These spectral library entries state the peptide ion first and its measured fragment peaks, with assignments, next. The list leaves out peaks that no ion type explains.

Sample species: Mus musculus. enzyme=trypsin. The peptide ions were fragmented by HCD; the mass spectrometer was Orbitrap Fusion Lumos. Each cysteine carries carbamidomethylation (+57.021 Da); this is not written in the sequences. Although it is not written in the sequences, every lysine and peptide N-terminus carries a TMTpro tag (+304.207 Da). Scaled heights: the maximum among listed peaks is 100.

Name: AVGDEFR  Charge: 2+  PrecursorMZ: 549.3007
102.05  5 immonium E
112.09  4 immonium R-NH3
120.08  20 immonium F
158.09  18 y1-NH3
175.12  60 y1
272.12  2 internal VGD
302.10  3 internal GDE
305.16  13 y2-NH3
305.21  12 intact tag
322.19  100 y2
348.26  8 a1
376.25  30 b1
401.17  2 internal VGDE
433.22  6 y3-H2O
434.20  3 y3-NH3
447.33  3 a2
451.23  82 y3
475.32  17 b2
532.34  9 b3
606.25  3 y5-NH3
623.28  5 y5
647.37  55 b4
705.32  4 y6-NH3
722.35  10 y6
748.41  10 a5
776.41  48 b5
Confidence: 0.99